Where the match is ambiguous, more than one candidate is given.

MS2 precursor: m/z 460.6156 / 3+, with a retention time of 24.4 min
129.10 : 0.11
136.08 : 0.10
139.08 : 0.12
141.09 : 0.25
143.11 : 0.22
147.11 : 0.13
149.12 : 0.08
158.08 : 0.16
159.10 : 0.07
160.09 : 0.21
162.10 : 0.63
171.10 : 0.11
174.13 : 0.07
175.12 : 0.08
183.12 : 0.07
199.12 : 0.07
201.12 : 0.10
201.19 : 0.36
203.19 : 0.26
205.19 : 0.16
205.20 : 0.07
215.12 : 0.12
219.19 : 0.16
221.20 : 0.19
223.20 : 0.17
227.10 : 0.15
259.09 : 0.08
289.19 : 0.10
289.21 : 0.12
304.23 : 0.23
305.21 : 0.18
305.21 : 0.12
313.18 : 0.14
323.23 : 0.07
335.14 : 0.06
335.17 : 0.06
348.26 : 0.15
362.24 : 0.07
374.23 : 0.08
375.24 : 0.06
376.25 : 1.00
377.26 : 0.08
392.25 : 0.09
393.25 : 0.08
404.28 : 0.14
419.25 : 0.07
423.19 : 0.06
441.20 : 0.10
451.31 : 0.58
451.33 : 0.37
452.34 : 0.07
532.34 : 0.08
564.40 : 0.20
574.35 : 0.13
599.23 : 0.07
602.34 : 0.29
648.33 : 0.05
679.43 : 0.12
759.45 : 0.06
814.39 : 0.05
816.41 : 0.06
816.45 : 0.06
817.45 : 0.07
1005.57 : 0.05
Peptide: [iTRAQ8plex]-APEVDIK[iTRAQ8plex], fairly high, 95%
PTMs: an iTRAQ 8-plex tag on the N-terminus and an iTRAQ 8-plex tag on K7
Formula: C48[13C]14H106N14[15N]2O18
Monoisotopic mass: 1378.8281 Da
Precursor mass error: -2.3 ppm
Intensity explained: 26%
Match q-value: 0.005
Order not fixed by the main ion series: P2-E3
Marked peaks: 451.33 [y1], 564.40 [y2], 679.43 [y3], 376.25 [b1], 602.34 [b3], 816.45 [b5], 348.26 [a1], 574.35 [a3], 441.20 [internal PEVD], 305.21 [cleaved tag]

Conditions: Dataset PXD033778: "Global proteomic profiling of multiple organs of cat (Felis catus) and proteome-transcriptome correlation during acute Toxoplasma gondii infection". organism=Felis catus. Enzyme: trypsin. Spectrometer: TripleTOF 5600.